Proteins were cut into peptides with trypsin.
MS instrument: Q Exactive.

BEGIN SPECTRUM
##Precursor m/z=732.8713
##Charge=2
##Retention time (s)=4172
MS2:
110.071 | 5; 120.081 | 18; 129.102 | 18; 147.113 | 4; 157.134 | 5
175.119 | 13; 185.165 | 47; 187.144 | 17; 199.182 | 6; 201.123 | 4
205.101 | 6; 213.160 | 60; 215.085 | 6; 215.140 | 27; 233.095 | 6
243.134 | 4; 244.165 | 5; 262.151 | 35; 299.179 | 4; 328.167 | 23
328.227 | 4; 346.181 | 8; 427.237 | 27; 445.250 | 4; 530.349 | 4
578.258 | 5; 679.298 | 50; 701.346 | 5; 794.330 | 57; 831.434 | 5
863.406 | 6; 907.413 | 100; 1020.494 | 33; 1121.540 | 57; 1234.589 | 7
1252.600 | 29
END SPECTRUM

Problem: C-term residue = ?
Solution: R (arginine).

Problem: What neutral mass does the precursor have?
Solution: 1463.728 Da, which is the difference m/z − 1.00728 multiplied by 2.

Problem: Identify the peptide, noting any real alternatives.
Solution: VLMTILDTSNDSR [99%]

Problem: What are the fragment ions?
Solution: y1 175.119; y2 262.151; y5 578.258; y6 679.298; y7 794.330; y8 907.413; y9 1020.494; y10 1121.540; y11 1252.600; b2 213.160; b4 445.250; y11-H2O 1234.589; b4-H2O 427.237; a2 185.165; int(TI-CO) 187.144; int(MT-CO) 205.101; int(MT-H2O) 215.085; int(TI) 215.140; int(MT) 233.095; int(LMT-H2O) 328.167; int(LMT) 346.181